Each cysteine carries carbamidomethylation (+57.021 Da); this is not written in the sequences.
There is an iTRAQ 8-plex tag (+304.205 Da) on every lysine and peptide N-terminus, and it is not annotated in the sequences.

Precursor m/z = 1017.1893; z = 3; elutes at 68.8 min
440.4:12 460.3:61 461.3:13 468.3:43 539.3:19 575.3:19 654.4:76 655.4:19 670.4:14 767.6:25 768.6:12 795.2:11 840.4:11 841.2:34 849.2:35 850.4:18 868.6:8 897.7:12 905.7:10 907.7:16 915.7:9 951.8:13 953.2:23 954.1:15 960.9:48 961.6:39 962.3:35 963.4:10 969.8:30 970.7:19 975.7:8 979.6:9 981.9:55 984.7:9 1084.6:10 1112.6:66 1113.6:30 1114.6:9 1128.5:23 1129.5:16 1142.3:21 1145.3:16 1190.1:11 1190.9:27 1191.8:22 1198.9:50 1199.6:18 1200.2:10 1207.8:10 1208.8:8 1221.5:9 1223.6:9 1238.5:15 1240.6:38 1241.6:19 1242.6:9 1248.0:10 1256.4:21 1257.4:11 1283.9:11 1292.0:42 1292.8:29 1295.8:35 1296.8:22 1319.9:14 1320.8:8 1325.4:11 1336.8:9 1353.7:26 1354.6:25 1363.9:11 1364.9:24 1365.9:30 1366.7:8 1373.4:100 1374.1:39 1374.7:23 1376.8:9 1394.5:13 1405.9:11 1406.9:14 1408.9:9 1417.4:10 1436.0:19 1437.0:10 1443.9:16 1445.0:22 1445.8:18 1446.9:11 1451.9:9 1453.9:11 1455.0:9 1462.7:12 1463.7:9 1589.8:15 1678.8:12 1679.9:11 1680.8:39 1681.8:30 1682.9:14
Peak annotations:
| m/z | ion |
|---|---|
| 460.3 | y4 |
| 575.3 | y5 |
| 1207.8 | y8 |
| 1336.8 | y9 |
| 849.2 | y12(2+) |
| 905.7 | y13(2+) |
| 969.8 | y14(2+) |
| 1142.3 | y17(2+) |
| 1198.9 | y18(2+) |
| 1256.4 | y19(2+) |
| 1292.0 | y20(2+) |
| 468.3 | b1 |
| 539.3 | b2 |
| 654.4 | b3 |
| 868.6 | b5 |
| 1112.6 | b7 |
| 1240.6 | b8 |
| 1353.7 | b9 |
| 1238.5 | b16(2+) |
| 1295.8 | b17(2+) |
| 1223.6 | b8-NH3 |
| 440.4 | a1 |
| 1084.6 | a7 |
| 461.3 | y4 isotope |
| 655.4 | b3 isotope |
| 1113.6 | b7 isotope |
| 1208.8 | y8 isotope |
| 1241.6 | b8 isotope |
| 1354.6 | b9 isotope |
Proposed sequence: YADLTEDQLP[+15.9949]SCESLKDTIAR, 0.70 / something else, 0.30

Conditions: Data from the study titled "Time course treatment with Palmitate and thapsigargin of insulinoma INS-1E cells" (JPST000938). The sample material stems from Rattus rattus. Sample conditions: material: INS-1E insulinoma cells; strain: INS-1E. Proteins were subjected to digestion with trypsin. The spectra come from LTQ Orbitrap Velos, and fragmentation was by CID. Low-resolution MS/MS; allow 0.5 m/z on fragment masses.